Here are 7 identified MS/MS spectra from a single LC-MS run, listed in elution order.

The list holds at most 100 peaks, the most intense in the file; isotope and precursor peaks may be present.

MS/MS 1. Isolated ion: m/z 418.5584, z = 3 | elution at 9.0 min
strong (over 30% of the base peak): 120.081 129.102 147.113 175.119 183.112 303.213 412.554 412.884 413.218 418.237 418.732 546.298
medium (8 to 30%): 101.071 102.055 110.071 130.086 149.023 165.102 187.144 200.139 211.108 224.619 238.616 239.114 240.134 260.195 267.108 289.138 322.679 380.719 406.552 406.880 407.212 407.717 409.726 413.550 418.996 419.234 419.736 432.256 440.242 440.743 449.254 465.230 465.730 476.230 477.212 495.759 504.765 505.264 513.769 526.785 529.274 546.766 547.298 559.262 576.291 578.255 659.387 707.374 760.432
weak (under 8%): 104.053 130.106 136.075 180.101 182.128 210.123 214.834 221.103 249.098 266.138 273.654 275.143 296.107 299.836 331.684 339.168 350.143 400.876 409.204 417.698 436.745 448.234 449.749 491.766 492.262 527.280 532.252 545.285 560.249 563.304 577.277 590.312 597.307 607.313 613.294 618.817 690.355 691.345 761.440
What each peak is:
* 175.119 = y1
* 303.213 = y2
* 432.256 = y3
* 546.298 = y4
* 273.654 = y4(2+)
* 659.387 = y5
* 760.432 = y6
* 380.719 = y6(2+)
* 299.836 = y7(3+)
* 513.769 = y8(2+)
* 563.304 = y9(2+)
* 476.230 = b8(2+)
* 529.274 = y4-NH3
* 440.242 = y7-H2O(2+)
* 504.765 = y8-H2O(2+)
* 210.123 = b2-H2O
* 211.108 = b2-NH3
* 339.168 = b3-H2O
* 477.212 = b4-NH3
* 238.616 = b4-H2O(2+)
* 577.277 = b5-H2O
* 578.255 = b5-NH3
* 289.138 = b5-H2O(2+)
* 690.355 = b6-H2O
* 691.345 = b6-NH3
* 101.071 = a1
* 200.139 = a2
* 412.554 = p-H2O(3+)
* 412.884 = p-NH3(3+)
* 221.103 = int. HT-H2O
* 239.114 = int. HT
* 249.098 = int. EH-H2O
* 267.108 = int. EH
* 102.055 = imm(E)
* 110.071 = imm(H)
* 413.218 = p-NH3(3+)+i
* 413.550 = p-NH3(3+)+2i
* 440.743 = y7-H2O(2+)+i
* 505.264 = y8-H2O(2+)+i
* 547.298 = y4+i
* 761.440 = y6+i
Peptide call: QVEHTLNEKR
Posterior probability: 99%
Explained intensity: 46%
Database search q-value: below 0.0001
Order taken from the database: none

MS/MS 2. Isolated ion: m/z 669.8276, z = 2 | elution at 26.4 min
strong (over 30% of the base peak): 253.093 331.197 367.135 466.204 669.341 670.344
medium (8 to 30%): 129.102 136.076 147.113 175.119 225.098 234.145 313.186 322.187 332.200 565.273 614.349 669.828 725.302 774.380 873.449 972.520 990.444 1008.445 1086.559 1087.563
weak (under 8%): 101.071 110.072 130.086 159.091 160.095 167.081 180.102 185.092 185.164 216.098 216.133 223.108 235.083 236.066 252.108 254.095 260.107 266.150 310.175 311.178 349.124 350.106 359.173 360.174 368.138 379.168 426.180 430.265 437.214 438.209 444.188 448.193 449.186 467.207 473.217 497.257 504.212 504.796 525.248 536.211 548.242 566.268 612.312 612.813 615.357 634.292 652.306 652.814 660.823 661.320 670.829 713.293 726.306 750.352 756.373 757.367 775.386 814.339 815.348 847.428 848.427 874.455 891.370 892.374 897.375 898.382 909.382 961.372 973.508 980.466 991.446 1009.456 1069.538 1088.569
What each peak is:
* 147.113 = y1
* 234.145 = y2
* 331.197 = y3
* 430.265 = y4
* 614.349 = y6
* 774.380 = y7
* 873.449 = y8
* 972.520 = y9
* 1086.559 = y10
* 612.312 = y11(2+)
* 253.093 = b2
* 367.135 = b3
* 466.204 = b4
* 565.273 = b5
* 725.302 = b6
* 909.382 = b8
* 129.102 = y1-H2O
* 130.086 = y1-NH3
* 216.133 = y2-H2O
* 313.186 = y3-H2O
* 756.373 = y7-H2O
* 1069.538 = y10-NH3
* 235.083 = b2-H2O
* 349.124 = b3-H2O
* 350.106 = b3-NH3
* 448.193 = b4-H2O
* 548.242 = b5-NH3
* 891.370 = b8-H2O
* 990.444 = b9-H2O
* 225.098 = a2
* 438.209 = a4
* 660.823 = p-H2O(2+)
* 669.828 = p(2+)
* 167.081 = int. PS-H2O
* 185.092 = int. PS
* 252.108 = int. HN
* 260.107 = int. VC(+57.02)
* 359.173 = int. VVC(+57.02)
* 444.188 = int. VC(+57.02)PS
* 473.217 = int. NVVC(+57.02)
* 110.072 = imm(H)
* 254.095 = b2+i
* 332.200 = y3+i
* 368.138 = b3+i
* 467.207 = b4+i
* 612.813 = y11(2+)+i
* 615.357 = y6+i
* 661.320 = p-H2O(2+)+i
* 726.306 = b6+i
* 775.386 = y7+i
* 874.455 = y8+i
* 892.374 = b8-H2O+i
* 991.446 = b9-H2O+i
* 1087.563 = y10+i
* 1088.569 = y10+2i
Peptide call: DHNVVC(+57.02)PSVPSK
Posterior probability: 99%
Explained intensity: 66%
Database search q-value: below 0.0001
Order taken from the database: P7-S8

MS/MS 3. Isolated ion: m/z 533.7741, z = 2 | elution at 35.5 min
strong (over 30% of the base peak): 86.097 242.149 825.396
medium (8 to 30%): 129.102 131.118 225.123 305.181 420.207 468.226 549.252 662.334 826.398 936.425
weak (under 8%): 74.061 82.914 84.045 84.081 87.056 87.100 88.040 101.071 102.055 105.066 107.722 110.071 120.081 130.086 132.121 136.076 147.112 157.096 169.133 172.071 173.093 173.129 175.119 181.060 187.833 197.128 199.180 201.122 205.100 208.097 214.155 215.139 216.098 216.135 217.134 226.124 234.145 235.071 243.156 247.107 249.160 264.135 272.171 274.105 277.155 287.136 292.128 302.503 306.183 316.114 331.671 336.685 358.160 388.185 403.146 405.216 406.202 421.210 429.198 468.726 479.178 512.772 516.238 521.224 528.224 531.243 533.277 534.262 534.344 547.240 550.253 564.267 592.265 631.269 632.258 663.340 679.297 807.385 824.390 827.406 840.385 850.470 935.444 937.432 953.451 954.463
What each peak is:
* 147.112 = y1
* 234.145 = y2
* 305.181 = y3
* 420.207 = y4
* 549.252 = y5
* 662.334 = y6
* 331.671 = y6(2+)
* 825.396 = y7
* 953.451 = y8
* 242.149 = b2
* 405.216 = b3
* 129.102 = y1-H2O
* 130.086 = y1-NH3
* 216.135 = y2-H2O
* 531.243 = y5-H2O
* 807.385 = y7-H2O
* 935.444 = y8-H2O
* 936.425 = y8-NH3
* 468.226 = y8-H2O(2+)
* 225.123 = b2-NH3
* 388.185 = b3-NH3
* 214.155 = a2
* 249.160 = int. YL-CO
* 264.135 = int. QY-CO
* 274.105 = int. DAS
* 277.155 = int. YL
* 292.128 = int. QY
* 316.114 = int. EDA
* 358.160 = int. LED
* 403.146 = int. EDAS
* 429.198 = int. LEDA
* 521.224 = int. YLED
* 84.045 = imm(E-H2O)
* 84.081 = imm(K-NH3)
* 86.097 = imm(L/I)
* 88.040 = imm(D)
* 101.071 = imm(Q)
* 102.055 = imm(E)
* 136.076 = imm(Y)
* 87.100 = imm(L/I)+i
* 226.124 = b2-NH3+i
* 306.183 = y3+i
* 421.210 = y4+i
* 468.726 = y8-H2O(2+)+i
* 550.253 = y5+i
* 663.340 = y6+i
* 826.398 = y7+i
* 827.406 = y7+2i
* 937.432 = y8-NH3+i
* 954.463 = y8+i
Peptide call: IQYLEDASK
Posterior probability: 99%
Explained intensity: 81%
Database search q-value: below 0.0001
Order taken from the database: none

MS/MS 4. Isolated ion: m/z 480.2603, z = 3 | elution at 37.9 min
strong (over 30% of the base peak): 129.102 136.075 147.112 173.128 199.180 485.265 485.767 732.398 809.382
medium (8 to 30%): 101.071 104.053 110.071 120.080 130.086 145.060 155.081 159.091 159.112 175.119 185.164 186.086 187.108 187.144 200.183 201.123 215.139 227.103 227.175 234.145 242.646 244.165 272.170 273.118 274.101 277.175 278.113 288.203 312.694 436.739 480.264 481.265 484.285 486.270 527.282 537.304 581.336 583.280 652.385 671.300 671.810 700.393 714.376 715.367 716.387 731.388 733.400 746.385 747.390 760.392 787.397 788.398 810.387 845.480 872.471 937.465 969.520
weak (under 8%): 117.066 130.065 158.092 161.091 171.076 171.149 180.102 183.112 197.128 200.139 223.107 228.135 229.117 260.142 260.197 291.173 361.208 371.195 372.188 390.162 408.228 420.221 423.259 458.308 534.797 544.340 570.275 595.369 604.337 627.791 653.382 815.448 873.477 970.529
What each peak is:
* 147.112 = y1
* 260.197 = y2
* 423.259 = y3
* 537.304 = y4
* 787.397 = y6
* 484.285 = b4
* 242.646 = b4(2+)
* 581.336 = b5
* 291.173 = b5(2+)
* 652.385 = b6
* 129.102 = y1-H2O
* 130.086 = y1-NH3
* 937.465 = y8-H2O
* 361.208 = b7-H2O(2+)
* 185.164 = a2
* 136.075 = imm(Y)
* 788.398 = y6+i
Peptide call: LVRDPASYNYIK
Posterior probability: 99%
Explained intensity: 24%
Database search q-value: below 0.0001
Order taken from the database: L1-D4, S7-Y8
Further peaks fit a co-eluting peptide: SGQVVPGYGHAVLR (3+), giving b2 145.060, y1 175.119, b3 273.118, y2 288.203, b4 372.188, y4 458.308, y5 595.369, y7 815.448, y8 872.471, y9 969.520

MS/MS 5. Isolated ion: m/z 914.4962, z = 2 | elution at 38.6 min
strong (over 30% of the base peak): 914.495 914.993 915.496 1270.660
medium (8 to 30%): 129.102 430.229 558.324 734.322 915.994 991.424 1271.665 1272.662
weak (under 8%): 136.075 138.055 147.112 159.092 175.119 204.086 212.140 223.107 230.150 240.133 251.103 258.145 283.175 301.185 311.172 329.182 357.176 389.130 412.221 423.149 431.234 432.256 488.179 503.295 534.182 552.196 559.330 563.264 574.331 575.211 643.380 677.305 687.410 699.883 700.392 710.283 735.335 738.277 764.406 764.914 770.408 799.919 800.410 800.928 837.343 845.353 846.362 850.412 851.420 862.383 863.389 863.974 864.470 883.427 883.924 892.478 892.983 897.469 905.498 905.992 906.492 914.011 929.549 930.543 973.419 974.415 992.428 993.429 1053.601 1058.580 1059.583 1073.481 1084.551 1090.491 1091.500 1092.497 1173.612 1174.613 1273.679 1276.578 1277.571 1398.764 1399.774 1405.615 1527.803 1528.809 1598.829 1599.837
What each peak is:
* 175.119 = y1
* 432.256 = y4
* 503.295 = y5
* 574.331 = y6
* 687.410 = y7
* 929.549 = y9
* 1058.580 = y10
* 1173.612 = y11
* 1270.660 = y12
* 1398.764 = y13
* 699.883 = y13(2+)
* 1527.803 = y14
* 764.406 = y14(2+)
* 1598.829 = y15
* 799.919 = y15(2+)
* 863.974 = y16(2+)
* 230.150 = b2
* 301.185 = b3
* 430.229 = b4
* 558.324 = b5
* 770.408 = b7
* 212.140 = b2-H2O
* 283.175 = b3-H2O
* 412.221 = b4-H2O
* 905.498 = p-H2O(2+)
* 905.992 = p-NH3(2+)
* 914.495 = p(2+)
* 240.133 = int. EK-H2O
* 258.145 = int. EK
* 311.172 = int. KAE-H2O
* 329.182 = int. KAE
* 431.234 = b4+i
* 559.330 = b5+i
* 764.914 = y14(2+)+i
* 864.470 = y16(2+)+i
* 906.492 = p-NH3(2+)+i
* 914.993 = p(2+)+i
* 915.496 = p(2+)+2i
* 915.994 = p(2+)+3i
* 1059.583 = y10+i
* 1174.613 = y11+i
* 1271.665 = y12+i
* 1272.662 = y12+2i
* 1399.774 = y13+i
* 1528.809 = y14+i
* 1599.837 = y15+i
Peptide call: TKAEKPDEEILAAGISR
Posterior probability: 99%
Explained intensity: 77%
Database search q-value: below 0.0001
Order taken from the database: E9-I10, G14-S16

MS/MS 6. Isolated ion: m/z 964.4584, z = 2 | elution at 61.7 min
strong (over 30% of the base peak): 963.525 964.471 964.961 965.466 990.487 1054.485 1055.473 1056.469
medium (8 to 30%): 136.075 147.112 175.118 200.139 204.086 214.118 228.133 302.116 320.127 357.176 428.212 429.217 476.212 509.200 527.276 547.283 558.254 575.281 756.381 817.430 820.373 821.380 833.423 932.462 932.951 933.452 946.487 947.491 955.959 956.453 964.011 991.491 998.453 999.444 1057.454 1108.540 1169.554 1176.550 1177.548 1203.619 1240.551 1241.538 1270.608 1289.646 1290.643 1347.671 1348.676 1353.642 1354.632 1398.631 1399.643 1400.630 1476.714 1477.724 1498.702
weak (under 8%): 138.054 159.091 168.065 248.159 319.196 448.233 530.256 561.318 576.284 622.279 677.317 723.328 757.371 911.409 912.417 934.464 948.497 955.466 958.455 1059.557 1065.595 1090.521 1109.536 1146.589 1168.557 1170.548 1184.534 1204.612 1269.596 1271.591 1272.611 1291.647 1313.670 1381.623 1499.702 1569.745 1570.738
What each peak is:
* 175.118 = y1
* 622.279 = y4
* 723.328 = y5
* 820.373 = y6
* 1054.485 = y8
* 1240.551 = y10
* 1353.642 = y11
* 677.317 = y11(2+)
* 833.423 = y14(2+)
* 476.212 = b4
* 575.281 = b5
* 1108.540 = b10
* 756.381 = y6-CH4SO
* 990.487 = y8-CH4SO
* 1176.550 = y10-CH4SO
* 1289.646 = y11-CH4SO
* 558.254 = b5-NH3
* 1090.521 = b10-H2O
* 547.283 = a5
* 932.462 = p-CH4SO(2+)
* 955.466 = p-H2O(2+)
* 159.091 = imm(W)
* 576.284 = b5+i
* 821.380 = y6+i
* 991.491 = y8-CH4SO+i
* 1109.536 = b10+i
* 1177.548 = y10-CH4SO+i
* 1290.643 = y11-CH4SO+i
* 1291.647 = y11-CH4SO+2i
Peptide call: FDVNVIGEPHPTM(+15.99)NWR
Posterior probability: 99%
Explained intensity: 29%
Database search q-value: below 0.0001
Order taken from the database: F1-D2, V3-N4, G7-E8, P9-H10, M13-W15
Further peaks fit a co-eluting peptide: NLEAVETLGSTSTIC(+57.02)SDK (2+), giving y1 147.112, b2 228.133, b3 357.176, b4 428.212, y4 509.200, b7 757.371, y8 911.409, y10 1055.473, y11 1168.557, y12 1269.596, y13 1398.631

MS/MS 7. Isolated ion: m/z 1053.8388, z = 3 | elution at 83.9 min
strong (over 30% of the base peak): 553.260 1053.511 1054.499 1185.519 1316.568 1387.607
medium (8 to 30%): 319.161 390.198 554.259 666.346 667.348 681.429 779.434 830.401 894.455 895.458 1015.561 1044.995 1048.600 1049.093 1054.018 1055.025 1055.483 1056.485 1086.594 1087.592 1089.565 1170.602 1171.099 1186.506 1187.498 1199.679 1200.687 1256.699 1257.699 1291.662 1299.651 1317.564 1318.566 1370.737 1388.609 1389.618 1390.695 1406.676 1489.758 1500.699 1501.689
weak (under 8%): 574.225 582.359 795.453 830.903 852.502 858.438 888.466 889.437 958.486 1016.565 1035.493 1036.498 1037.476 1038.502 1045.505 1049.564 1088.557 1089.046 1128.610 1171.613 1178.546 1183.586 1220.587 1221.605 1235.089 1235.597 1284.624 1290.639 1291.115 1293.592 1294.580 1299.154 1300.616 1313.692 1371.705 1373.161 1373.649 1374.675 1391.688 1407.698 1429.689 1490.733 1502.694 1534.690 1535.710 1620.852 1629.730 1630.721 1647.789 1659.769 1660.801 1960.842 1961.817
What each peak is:
* 319.161 = y3
* 390.198 = y4
* 553.260 = y5
* 666.346 = y6
* 779.434 = y7
* 894.455 = y8
* 1185.519 = y10
* 1316.568 = y11
* 1387.607 = y12
* 1500.699 = y13
* 1629.730 = y14
* 1960.842 = y18
* 1037.476 = y19(2+)
* 582.359 = b6
* 681.429 = b7
* 852.502 = b9
* 1015.561 = b10
* 1086.594 = b11
* 1199.679 = b12
* 1256.699 = b13
* 1370.737 = b15
* 830.401 = b17(2+)
* 1044.995 = b21-NH3(2+)
* 554.259 = y5+i
* 667.348 = y6+i
* 830.903 = b17(2+)+i
* 895.458 = y8+i
* 1016.565 = b10+i
* 1045.505 = b21-NH3(2+)+i
* 1087.592 = b11+i
* 1200.687 = b12+i
* 1257.699 = b13+i
* 1317.564 = y11+i
* 1318.566 = y11+2i
* 1388.609 = y12+i
* 1389.618 = y12+2i
* 1630.721 = y14+i
Peptide call: KPTIAAVNGYALGGGC(+57.02)ELAMMC(+57.02)DIIYAGDK
Posterior probability: 99%
Explained intensity: 48%
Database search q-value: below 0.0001
Order taken from the database: K1-A6, N8-G9, M21-C22, G28-K30

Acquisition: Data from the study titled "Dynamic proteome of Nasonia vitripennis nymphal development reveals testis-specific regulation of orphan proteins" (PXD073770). Sample organism: Nasonia vitripennis. enzyme=trypsin. The instrument used was Q Exactive HF.